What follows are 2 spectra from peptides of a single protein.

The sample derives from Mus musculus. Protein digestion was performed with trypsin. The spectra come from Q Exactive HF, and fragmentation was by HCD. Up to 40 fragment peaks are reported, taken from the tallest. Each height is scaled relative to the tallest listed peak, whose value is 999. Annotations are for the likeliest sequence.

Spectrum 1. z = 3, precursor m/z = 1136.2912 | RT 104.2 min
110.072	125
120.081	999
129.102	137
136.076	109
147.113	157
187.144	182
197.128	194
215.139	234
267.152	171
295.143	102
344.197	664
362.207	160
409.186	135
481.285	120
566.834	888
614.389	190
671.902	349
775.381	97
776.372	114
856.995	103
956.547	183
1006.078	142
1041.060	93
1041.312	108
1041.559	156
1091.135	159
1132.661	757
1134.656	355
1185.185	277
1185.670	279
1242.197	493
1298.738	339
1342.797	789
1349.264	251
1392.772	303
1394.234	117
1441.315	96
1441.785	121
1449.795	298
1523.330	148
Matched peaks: 147.11 [y1 +K] | 614.39 [y6] | 1132.66 [y11] | 566.83 [y11++] | 1342.80 [y13 +PI] | 671.90 [y13++] | 857.00 [y17++] | 956.55 [y19++ +AQ] | 1006.08 [y20++ +V] | 1091.14 [y22++ +GL] | 1134.66 [y23++ +S] | 1242.20 [y25++ +NT] | 1298.74 [y26++ +L] | 1349.26 [y27++ +T] | 1392.77 [y28++ +S] | 1449.80 [y29++ +N] | 1523.33 [y30++ +F] | 215.14 [b2 +LT] | 362.21 [b3 +F] | 129.10 [y1-H2O] | 481.29 [y9-NH3++] | 197.13 [b2-H2O] | 344.20 [b3-H2O] | 187.14 [a2] | 267.15 [int FF-CO] | 295.14 [int FF] | 409.19 [int FFN] | 110.07 [imm. H] | 120.08 [imm. F]
Top candidate: LTFFNSTLNTSGLVAQGEALPIPGAHRPGLVTK (near certain)

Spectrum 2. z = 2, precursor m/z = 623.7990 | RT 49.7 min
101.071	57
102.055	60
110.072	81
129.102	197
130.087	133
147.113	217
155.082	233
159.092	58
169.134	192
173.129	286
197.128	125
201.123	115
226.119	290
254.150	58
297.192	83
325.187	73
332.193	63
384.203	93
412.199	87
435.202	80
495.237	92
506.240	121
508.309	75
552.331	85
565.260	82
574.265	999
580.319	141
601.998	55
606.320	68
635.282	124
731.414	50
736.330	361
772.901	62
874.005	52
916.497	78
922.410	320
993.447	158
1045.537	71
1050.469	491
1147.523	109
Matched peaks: 147.11 [y1 +K] | 332.19 [y3 +GQ] | 435.20 [y4 +C] | 506.24 [y5 +A] | 635.28 [y6 +E] | 736.33 [y7 +T] | 922.41 [y8 +W] | 993.45 [y9 +A] | 1050.47 [y10 +G] | 1147.52 [y11 +P] | 574.27 [y11++] | 197.13 [b2 +VP] | 254.15 [b3 +G] | 325.19 [b4 +A] | 129.10 [y1-H2O] | 130.09 [y1-NH3] | 565.26 [y11-H2O++] | 169.13 [a2] | 297.19 [a4] | 155.08 [int PG] | 226.12 [int PGA] | 412.20 [int PGAW] | 101.07 [imm. Q] | 102.06 [imm. E] | 159.09 [imm. W]
Top candidate: VPGAWTEACGQK (near certain)

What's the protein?
Cytosolic 10-formyltetrahydrofolate dehydrogenase (Aldh1l1, Q8R0Y6).

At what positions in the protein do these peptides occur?
VPGAWTEACGQK (230-241), LTFFNSTLNTSGLVAQGEALPIPGAHRPGLVTK (242-274).

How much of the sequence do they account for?
A total of 45 of 902 residues (5%).